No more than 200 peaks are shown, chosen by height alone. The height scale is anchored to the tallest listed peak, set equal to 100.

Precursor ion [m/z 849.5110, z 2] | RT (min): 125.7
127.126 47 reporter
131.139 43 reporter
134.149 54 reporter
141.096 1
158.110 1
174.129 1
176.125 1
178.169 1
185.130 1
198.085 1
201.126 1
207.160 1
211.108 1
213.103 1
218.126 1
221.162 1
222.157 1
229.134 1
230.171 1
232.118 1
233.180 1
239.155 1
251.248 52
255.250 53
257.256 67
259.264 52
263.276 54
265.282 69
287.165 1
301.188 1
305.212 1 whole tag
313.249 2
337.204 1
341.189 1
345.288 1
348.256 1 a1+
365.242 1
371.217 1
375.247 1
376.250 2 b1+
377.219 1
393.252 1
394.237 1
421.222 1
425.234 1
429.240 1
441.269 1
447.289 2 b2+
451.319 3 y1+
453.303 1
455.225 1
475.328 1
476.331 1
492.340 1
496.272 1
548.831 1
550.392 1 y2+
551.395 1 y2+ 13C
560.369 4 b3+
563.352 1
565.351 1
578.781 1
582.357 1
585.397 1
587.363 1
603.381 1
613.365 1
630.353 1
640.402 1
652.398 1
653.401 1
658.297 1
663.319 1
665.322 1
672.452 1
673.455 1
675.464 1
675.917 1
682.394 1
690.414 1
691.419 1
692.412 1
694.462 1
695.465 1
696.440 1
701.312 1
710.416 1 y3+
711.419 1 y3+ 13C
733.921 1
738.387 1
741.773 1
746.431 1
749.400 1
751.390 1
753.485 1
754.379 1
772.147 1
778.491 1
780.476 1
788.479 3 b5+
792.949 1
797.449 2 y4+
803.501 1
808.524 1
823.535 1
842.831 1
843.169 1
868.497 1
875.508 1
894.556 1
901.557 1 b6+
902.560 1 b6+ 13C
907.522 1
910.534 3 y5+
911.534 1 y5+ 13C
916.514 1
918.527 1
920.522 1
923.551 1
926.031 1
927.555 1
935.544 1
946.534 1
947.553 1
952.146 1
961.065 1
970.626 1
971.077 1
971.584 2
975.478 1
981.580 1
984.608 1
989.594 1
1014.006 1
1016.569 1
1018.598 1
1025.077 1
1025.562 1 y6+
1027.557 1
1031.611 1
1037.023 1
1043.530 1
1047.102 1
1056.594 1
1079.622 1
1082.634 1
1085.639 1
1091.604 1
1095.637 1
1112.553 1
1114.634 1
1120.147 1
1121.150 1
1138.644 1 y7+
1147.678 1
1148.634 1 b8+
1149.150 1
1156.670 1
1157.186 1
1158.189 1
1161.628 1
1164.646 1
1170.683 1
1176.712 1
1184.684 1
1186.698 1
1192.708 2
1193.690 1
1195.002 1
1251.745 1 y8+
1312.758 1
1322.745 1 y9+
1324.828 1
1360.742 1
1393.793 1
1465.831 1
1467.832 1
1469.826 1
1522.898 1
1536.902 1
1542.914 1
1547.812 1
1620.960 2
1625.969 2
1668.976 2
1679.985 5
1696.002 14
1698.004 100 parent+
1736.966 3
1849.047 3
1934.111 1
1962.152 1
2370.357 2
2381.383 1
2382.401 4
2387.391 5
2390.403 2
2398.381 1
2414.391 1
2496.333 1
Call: [+304.2071]-AALLDISC[+57.0215]VK[+304.2071] (0.90)
Modified residues: a TMTpro tag on the N-terminus, carbamidomethylation on C8 and a TMTpro tag on K10; Formula: C63[13C]14H134N14[15N]4O21S; Calculated monoisotopic mass: 1697.0043 Da; Mass error: +1.9 ppm; Bond coverage: 9 of 9; Order not shown by the fragments: none
Apparently also in the isolation window: [+304.2071]-AVQSLDK[+304.2071]NGVDLLMK[+304.2071] (3+, m/z 848.51): 582.357 (y2+), 603.381 (b3+), 690.414 (b4+), 808.524 (y4+), 923.551 (y5+), 1193.690 (y8+), 1620.960 (b10+), 1962.152 (b13+)

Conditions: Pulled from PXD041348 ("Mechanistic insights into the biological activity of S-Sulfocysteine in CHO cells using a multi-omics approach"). The sample was prepared from Cricetulus griseus. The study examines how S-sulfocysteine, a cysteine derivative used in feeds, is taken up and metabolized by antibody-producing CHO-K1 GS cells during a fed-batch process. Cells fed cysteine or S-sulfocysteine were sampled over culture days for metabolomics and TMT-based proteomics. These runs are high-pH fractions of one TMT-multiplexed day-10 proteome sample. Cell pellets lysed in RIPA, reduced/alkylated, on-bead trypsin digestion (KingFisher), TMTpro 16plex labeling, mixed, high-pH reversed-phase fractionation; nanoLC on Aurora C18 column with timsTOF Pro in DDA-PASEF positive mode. Experimental condition: run type: fraction series; strain: CHO-K1 GS; material: cells; extract: tryptic peptides, high pH reversed-phase fraction; fraction: fraction 4. Digestion enzyme: trypsin. The mass spectrometer used for acquisition was timsTOF Pro.